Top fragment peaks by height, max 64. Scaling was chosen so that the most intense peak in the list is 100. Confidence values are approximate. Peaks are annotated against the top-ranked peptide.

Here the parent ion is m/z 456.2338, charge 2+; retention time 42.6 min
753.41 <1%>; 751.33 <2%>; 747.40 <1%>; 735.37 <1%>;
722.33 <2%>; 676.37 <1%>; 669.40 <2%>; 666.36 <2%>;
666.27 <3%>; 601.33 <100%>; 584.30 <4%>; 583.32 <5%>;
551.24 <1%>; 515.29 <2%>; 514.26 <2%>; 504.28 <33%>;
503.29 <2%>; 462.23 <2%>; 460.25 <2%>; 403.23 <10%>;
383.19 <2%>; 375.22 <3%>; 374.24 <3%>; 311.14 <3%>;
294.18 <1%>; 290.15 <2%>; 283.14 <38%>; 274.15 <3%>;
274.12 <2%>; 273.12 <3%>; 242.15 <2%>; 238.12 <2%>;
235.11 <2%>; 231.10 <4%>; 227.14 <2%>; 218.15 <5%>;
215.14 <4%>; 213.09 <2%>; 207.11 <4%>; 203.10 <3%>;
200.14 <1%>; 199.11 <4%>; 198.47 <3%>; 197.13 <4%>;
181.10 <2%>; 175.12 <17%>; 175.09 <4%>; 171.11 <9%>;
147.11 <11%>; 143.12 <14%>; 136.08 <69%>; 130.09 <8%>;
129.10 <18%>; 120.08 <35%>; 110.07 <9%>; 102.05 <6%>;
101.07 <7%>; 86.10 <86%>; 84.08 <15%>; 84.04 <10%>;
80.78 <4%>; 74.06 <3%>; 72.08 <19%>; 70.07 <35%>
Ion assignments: immonium P at 70.07; immonium T at 74.06; immonium L/I at 86.10; immonium F at 120.08; immonium Y at 136.08; internal-PT-CO at 171.11; y(1) at 175.12; internal-PT-H2O at 181.10; internal-TI-H2O at 197.13; internal-PT at 199.11; internal-TI at 215.14; y(2)-NH3 at 273.12; a(2) at 283.14; y(2) at 290.15; b(2) at 311.14; y(3) at 403.23; y(4) at 504.28; y(5)-H2O at 583.32; y(5)-NH3 at 584.30; y(5) at 601.33
Suggested sequence: YFPTIDR (secure, 99%)
Elemental formula: C43H62N10O12 | Calculated monoisotopic mass: 910.4549 Da | Precursor error: -2.0 ppm | Backbone bonds with an ion: 5 of 6 | Measured neutral mass: 910.453 Da | Residues whose order the peaks leave open: Y1-F2

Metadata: This one is from Schistosoma mansoni. Sample details: material: esophageal fragment of adult worm; time: adult, 45 days after mouse infection. Proteins were proteolysed with trypsin. The instrument in this experiment was Q Exactive HF.